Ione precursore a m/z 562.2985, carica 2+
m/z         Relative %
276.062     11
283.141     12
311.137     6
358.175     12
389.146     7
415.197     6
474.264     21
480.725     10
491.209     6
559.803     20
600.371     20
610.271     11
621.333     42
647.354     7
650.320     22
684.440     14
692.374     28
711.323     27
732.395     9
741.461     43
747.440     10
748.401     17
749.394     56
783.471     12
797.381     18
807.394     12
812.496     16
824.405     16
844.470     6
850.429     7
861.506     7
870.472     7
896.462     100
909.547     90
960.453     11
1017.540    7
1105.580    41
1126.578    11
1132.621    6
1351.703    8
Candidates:
- QVFGAFGEIR (secure)
Molecular formula: C52H78N14O14 | Precursor error: +0.2 ppm | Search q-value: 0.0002 | Observed mass: 1122.582 Da | Order not fixed by the main ion series: Q1-V2, G7-R10
Peaks accounted for:
  358.175 b3-NH3
  415.197 b4-NH3
  474.264 y4
  621.333 y5
  650.320 b6
  692.374 y6
  749.394 y7
  896.462 y8

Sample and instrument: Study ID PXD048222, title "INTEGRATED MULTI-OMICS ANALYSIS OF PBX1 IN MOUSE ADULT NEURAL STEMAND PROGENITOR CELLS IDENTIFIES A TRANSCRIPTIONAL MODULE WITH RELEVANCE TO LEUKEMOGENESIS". Source organism: Mus musculus. The digestion used trypsin. Instrument: timsTOF Pro 2. Multiply charged fragments may be listed at their singly charged m/z, since the data were charge-deconvoluted.